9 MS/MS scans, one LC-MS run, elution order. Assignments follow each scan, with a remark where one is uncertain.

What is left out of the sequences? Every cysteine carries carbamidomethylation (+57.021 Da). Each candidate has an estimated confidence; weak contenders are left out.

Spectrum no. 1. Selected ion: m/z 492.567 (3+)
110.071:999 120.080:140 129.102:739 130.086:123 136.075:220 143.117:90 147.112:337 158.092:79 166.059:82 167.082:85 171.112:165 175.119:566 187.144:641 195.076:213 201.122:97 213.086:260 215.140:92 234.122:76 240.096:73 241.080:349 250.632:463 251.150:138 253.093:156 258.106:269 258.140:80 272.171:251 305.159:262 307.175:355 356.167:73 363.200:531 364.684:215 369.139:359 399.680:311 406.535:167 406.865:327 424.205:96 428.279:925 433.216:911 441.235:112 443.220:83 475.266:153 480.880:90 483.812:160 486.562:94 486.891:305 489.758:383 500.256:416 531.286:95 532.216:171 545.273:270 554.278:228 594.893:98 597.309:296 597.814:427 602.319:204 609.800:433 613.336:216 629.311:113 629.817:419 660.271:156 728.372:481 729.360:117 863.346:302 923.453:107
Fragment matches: Imm-H = 110.071 | y7++ = 433.216 | y1 = 175.119 | y3 = 363.200 | y6 = 728.372 | y4++ = 250.632 | y10-NH3++ = 609.800 | y4 = 500.256 | y8++ = 489.758 | b3 = 369.139 | y5++ = 307.175 | b2 = 241.080 | precursor-NH3+++ = 486.891 | b7 = 863.346 | y9-H2O++ = 545.273 | int EQ = 258.106 | a2 = 213.086 | y9++ = 554.278 | y5 = 613.336 | y6++ = 364.684 | int HD = 253.093 | int LH = 251.150 | y7-H2O++ = 424.205 | precursor-H2O+++ = 486.562 | y1-NH3 = 158.092 | int EQ-H2O = 240.096
Peptide: (-18.01)-EEQELHDIHSTR (0.75)

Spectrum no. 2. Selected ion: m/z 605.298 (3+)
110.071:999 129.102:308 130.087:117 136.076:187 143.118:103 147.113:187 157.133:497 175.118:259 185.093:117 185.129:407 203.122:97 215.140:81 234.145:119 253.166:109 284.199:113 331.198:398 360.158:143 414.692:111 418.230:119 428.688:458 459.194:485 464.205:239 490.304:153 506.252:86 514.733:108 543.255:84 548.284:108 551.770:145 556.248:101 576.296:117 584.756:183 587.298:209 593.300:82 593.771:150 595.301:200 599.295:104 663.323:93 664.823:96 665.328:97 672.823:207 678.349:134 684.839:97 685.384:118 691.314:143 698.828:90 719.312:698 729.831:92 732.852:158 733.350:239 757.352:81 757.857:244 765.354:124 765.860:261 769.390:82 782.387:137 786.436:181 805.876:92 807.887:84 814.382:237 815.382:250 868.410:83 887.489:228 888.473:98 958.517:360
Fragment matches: Imm-H = 110.071 | b6 = 719.312 | b4 = 459.194 | b7++ = 428.688 | y3 = 331.198 | y10 = 958.517 | y1-H2O = 129.102 | b14-H2O++ = 733.350 | b8++ = 464.205 | y9 = 887.489 | y1 = 147.113 | Imm-Y = 136.076 | b11-H2O++ = 584.756 | y8 = 786.436 | b11++ = 593.771 | a6 = 691.314 | b6++ = 360.158 | y13++ = 678.349 | y4 = 418.230 | y2 = 234.145 | y7 = 685.384 | int SP = 185.093 | y1-NH3 = 130.087 | b9++ = 514.733 | y11++ = 548.284 | precursor-H2O+++ = 599.295 | b5 = 556.248 | b13++ = 698.828
Peptide: (+43.01)-GRSDPYHATTGPLSPSK (0.65)

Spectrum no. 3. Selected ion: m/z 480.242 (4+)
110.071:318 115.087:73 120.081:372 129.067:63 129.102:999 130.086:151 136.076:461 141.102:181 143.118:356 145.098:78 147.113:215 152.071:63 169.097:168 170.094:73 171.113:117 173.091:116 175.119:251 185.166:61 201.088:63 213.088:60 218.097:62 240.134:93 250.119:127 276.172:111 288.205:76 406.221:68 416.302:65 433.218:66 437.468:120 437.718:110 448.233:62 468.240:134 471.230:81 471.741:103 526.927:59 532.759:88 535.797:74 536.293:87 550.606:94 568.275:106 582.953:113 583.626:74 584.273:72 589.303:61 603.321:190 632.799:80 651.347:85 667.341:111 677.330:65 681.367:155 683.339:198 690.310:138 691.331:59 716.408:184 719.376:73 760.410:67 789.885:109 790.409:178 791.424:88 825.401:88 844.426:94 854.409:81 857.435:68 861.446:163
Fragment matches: a2 = 143.118 | y1 = 175.119 | y12++ = 690.310 | y8++ = 468.240 | y16++++ = 437.468 | b2 = 171.113 | y16+++ = 582.953 | y16++++ M+1 = 437.718 | y14++ = 789.885 | y10++ = 568.275 | y15+++ = 550.606 | int PAA = 240.134 | y9++ = 532.759 | y15++ = 825.401 | y11++ = 632.799 | y14+++ = 526.927
Peptide: AVPAAKDEAESMSGLRER with an M+1 precursor (0.99)
Mods: none
Monoisotopic mass: 1915.9422 Da
Bonds covered: 9 of 17
Protein: Myosin phosphatase Rho-interacting protein (Mprip, Q5SWZ5)

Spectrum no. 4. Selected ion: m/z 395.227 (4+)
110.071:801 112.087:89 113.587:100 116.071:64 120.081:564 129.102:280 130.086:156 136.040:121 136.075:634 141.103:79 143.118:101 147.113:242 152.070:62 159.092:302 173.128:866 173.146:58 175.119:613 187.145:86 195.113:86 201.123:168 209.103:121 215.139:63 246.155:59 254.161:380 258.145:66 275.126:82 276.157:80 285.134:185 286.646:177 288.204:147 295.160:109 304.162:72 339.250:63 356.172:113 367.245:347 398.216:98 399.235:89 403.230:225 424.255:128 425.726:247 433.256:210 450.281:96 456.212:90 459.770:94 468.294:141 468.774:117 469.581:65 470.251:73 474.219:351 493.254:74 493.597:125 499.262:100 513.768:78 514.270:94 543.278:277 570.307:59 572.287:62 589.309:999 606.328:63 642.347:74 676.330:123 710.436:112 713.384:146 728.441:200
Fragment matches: Imm-H = 110.071 | b3-H2O++ = 175.119 | Imm-F = 120.081 | b2 = 254.161 | b3 = 367.245 | y1-H2O = 129.102 | y5 = 543.278 | y8++ = 425.726 | y1 = 147.113 | b7++ = 433.256 | b6 = 728.441 | int FH = 285.134 | y1-NH3 = 130.086 | y7 = 713.384 | b4 = 468.294 | b7-H2O++ = 424.255 | int HA = 209.103 | b8++ = 468.774 | int FHA = 356.172 | b6-H2O = 710.436 | y9++ = 499.262 | b4-H2O = 450.281 | b8-H2O++ = 459.770 | Imm-R-NH3 = 112.087 | int LT-CO = 187.145 | y2 = 276.157 | y6 = 642.347 | y2-H2O = 258.145 | a3 = 339.250 | y11++ = 606.328 | int LT = 215.139
Peptide: RPLTLFHAVPST(-18.01)EK (0.55); RPLTLFHAVPS(-18.01)TEK (0.30)
The site of the modification is ambiguous.
Protein: Rho GTPase-activating protein 26 (Arhgap26, Q6ZQ82)

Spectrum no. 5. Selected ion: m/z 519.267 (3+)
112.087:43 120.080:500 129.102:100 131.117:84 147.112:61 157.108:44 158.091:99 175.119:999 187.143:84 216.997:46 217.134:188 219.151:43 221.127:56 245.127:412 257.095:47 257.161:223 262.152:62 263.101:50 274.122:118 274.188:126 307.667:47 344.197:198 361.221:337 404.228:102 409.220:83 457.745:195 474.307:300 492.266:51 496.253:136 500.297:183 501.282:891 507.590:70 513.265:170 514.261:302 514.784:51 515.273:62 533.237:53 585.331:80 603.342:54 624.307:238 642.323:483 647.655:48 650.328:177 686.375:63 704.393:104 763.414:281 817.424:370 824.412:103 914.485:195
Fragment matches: no assignments
Peptide: not identified

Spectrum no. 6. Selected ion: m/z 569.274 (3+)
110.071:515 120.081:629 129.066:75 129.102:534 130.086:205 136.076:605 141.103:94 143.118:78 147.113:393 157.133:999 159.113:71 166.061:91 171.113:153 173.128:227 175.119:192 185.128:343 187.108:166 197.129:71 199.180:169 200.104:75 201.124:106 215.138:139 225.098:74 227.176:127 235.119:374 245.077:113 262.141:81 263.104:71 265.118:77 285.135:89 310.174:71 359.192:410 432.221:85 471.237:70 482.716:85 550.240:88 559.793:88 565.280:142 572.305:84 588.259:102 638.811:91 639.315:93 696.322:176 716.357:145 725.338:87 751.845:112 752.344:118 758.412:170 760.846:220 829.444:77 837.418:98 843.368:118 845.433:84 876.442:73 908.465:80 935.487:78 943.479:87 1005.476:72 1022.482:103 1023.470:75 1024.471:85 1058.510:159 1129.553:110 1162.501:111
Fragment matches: a2 = 157.133 | Imm-F = 120.081 | y1-H2O = 129.102 | y3 = 359.192 | y1 = 147.113 | b2 = 185.128 | y13++ = 760.846 | y1-NH3 = 130.086 | y12++ = 696.322 | y9 = 1058.510 | y6 = 716.357 | y10++ = 565.280 | y13-NH3++ = 752.344 | int ED = 245.077 | y13-H2O++ = 751.845 | y10 = 1129.553 | y5 = 588.259 | y11++ M+1 = 639.315 | y11++ = 638.811 | y8 = 943.479 | y2 = 262.141 | y7 = 829.444 | int DF = 263.104
Peptide: ALEDFADNIKNDPDK with an M+1 precursor (0.99)
Mods: none
Monoisotopic mass: 1703.8002 Da
Bonds covered: 12 of 14

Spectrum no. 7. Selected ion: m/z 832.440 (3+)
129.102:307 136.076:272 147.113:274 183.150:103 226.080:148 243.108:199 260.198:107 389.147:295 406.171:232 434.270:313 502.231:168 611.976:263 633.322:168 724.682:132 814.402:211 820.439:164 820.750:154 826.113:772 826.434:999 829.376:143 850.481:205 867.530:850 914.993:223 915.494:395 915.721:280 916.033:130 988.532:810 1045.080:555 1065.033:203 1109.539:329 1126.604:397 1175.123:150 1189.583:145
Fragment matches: precursor-NH3+++ = 826.434 | y8 = 867.530 | y16++ = 988.532 | precursor-H2O+++ = 826.113 | y17++ = 1045.080 | y18++ = 1126.604 | y15++ M+1 = 915.494 | b18-NH3++ = 1109.539 | y8++ = 434.270 | y1-H2O = 129.102 | b3-NH3 = 389.147 | y1 = 147.113 | Imm-Y = 136.076 | b3 = 406.171 | y15++ = 914.993 | b12++ = 814.402 | y14++ = 850.481 | b2 = 243.108 | b4-NH3 = 502.231 | y19-NH3++ = 1175.123 | b2-NH3 = 226.080 | y2 = 260.198
Peptide: QNYLFEQYREQKPPATQLLK with an M+1 precursor (0.90)
Mods: none
Monoisotopic mass: 2493.3016 Da
Bonds covered: 8 of 19
Protein: Cysteine--tRNA ligase, cytoplasmic (Cars1, Q9ER72)

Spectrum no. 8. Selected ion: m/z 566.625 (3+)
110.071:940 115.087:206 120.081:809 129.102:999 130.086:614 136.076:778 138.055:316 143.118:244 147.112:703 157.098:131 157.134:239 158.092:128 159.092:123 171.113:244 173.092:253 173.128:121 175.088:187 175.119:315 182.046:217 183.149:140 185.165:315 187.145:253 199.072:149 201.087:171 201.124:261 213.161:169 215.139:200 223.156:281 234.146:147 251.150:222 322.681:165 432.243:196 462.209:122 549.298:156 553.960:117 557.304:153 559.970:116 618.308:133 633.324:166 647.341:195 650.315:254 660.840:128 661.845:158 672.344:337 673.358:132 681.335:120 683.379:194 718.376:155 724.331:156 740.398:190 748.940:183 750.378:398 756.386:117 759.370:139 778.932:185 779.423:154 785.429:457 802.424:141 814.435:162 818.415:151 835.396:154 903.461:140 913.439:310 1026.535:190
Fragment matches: y1-H2O = 129.102 | Imm-Y = 136.076 | y1 = 147.112 | y1-NH3 = 130.086 | b7 = 785.429 | y6 = 750.378 | b6 = 672.344 | y7 = 913.439 | y12++ = 740.398 | y8 = 1026.535 | y4 = 549.298 | y2 = 234.146 | Imm-W = 159.092 | b4 = 462.209
Peptide: AM(+15.99)SRPILYSNW(+15.99)LSK (0.70)

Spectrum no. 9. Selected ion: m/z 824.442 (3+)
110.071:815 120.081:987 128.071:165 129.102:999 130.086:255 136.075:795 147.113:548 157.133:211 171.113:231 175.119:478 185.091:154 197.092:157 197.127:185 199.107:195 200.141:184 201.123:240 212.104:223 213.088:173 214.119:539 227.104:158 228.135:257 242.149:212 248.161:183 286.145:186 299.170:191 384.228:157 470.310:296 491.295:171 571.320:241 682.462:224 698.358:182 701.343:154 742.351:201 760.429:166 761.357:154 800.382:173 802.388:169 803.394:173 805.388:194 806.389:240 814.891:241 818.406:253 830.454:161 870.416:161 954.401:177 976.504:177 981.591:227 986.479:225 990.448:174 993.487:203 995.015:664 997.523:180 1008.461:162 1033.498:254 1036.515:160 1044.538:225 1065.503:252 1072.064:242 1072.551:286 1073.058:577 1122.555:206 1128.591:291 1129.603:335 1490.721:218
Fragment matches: Imm-Y = 136.075 | y17++ = 995.015 | y19++ = 1073.058 | b2 = 214.119 | y1 = 175.119 | y20++ = 1129.603 | y4 = 470.310 | b11-H2O = 1128.591 | int VGA = 228.135 | y8 = 981.591 | y18++ = 1044.538 | y6 = 682.462 | b14 = 1490.721 | y8++ = 491.295 | b4 = 384.228 | b2-NH3 = 197.092
Peptide: VNLGVGAYRTDESQPW(+15.99)VLPVVR (0.20); VNLGVGAYRTDESQP(+15.99)WVLPVVR (0.20)
The site of the modification is ambiguous.

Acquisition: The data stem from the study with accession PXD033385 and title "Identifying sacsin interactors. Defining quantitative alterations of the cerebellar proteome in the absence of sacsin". Species listed for the study: Homo sapiens and Mus musculus. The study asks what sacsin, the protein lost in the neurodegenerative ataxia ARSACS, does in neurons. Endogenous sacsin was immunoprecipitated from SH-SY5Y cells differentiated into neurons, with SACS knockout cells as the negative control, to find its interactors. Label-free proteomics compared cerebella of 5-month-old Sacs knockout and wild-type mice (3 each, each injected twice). Mouse cerebellum lysed in 8 M urea, in-solution trypsin digestion, label-free nLC-ESI-MS/MS on Orbitrap Exploris 480; sacsin immunoprecipitation eluates from differentiated SH-SY5Y cells analysed on Q Exactive HF. Sample conditions: strain: C57BL/6; material: cerebellum; genotype: wild type; extract: whole tissue lysate (8 M urea); method: Orbitrap Exploris 480. Protease for the digest: trypsin. Fragment ions were generated by HCD.